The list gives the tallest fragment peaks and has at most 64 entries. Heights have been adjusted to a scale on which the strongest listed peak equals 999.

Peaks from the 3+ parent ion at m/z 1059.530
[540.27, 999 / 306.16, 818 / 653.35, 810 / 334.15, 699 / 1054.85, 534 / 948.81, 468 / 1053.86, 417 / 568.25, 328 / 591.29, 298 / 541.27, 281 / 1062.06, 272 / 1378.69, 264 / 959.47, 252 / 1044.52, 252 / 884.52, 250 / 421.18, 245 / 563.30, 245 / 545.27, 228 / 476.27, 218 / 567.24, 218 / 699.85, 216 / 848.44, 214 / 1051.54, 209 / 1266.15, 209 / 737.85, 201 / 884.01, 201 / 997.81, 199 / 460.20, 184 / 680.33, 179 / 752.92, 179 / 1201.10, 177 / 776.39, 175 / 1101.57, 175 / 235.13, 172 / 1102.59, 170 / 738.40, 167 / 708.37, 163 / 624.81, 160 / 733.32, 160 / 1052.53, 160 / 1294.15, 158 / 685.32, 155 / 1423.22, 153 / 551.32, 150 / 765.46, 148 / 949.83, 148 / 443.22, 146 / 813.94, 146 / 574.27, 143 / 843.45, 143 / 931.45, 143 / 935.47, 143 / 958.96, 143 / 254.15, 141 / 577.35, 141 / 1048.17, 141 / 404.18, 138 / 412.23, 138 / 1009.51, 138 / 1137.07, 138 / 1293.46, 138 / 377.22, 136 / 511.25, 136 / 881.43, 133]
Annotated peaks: y3 (443.22), y4 (540.27), y5 (653.35), y8 (1044.52), y12(2+) (737.85), y15(2+) (881.43), y17(2+) (959.47), y22(2+) (1201.10), y26(2+) (1378.69), b2 (334.15), b3 (421.18), b5 (591.29), b4-H2O (460.20), a2 (306.16), a5 (563.30), p-NH3(3+) (1053.86)
Candidates:
  WFSGIGQEAIAVGVTSVLDDSEYVLPMHR: 90%
Calculated monoisotopic mass: 3175.5648 Da | Explained intensity: 40% | Precursor neutral mass: 3175.568 Da | Order not fixed by the main ion series: W1-F2, G4-I5, G6-Q7, E8-V12, G13-V14, T15-V17, L18-S21, E22-V24, M27-R29

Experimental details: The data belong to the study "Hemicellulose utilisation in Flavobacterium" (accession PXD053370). Taxon: Flavobacterium sp. F52. Whole-cell proteomics of Flavobacterium strains grown on xyloglucan versus glucose as sole carbon source to identify the machinery for xyloglucan utilisation. Triplicate cultures were compared by label-free quantification, revealing an induced polysaccharide utilisation locus (XyGUL). Sample details: strain: DSM2064 (UW101); material: whole cells; medium: minimal A medium with glucose. Cleavage enzyme: trypsin. MS/MS acquired on Orbitrap Fusion.